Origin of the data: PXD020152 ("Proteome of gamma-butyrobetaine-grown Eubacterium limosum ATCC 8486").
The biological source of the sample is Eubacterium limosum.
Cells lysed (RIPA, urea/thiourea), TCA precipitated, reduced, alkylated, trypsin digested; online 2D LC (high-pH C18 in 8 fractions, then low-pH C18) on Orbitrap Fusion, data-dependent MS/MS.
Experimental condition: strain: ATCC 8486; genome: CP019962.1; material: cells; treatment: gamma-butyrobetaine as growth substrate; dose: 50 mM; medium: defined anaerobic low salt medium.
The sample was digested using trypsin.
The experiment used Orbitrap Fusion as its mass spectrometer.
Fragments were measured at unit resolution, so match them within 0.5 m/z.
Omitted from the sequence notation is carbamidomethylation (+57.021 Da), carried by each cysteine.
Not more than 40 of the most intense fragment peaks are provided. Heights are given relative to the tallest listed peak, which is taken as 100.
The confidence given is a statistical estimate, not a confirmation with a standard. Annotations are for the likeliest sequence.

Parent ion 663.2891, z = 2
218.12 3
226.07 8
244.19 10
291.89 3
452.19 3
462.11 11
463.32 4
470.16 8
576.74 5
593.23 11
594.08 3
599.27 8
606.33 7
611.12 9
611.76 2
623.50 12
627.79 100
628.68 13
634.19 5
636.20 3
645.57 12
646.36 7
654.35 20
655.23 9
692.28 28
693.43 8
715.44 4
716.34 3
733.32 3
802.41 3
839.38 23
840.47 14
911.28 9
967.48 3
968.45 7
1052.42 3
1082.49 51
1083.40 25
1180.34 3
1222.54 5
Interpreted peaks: y2 +AK (218.12), y4 +DE (462.11), y5 +M (593.23), y6 +V (692.28), y7 +F (839.38), y9 +GA (967.48), y10 +N(deam) (1082.49), b2 +NE (244.19), b6 (634.19), b7 +V (733.32), b2-H2O (226.07), b5-NH3 (470.16), prec-H2O++ (654.35), y5 13C (594.08), y6 13C (693.43), y7 13C (840.47), y10 13C (1083.40)
Interpretation: NEN(deam)GAFVMDEAK, strong
Precursor error: +2.3 ppm; Intensity explained: 50%; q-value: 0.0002; Order not fixed by the main ion series: N1-E2, G4-A5, D9-E10, A11-K12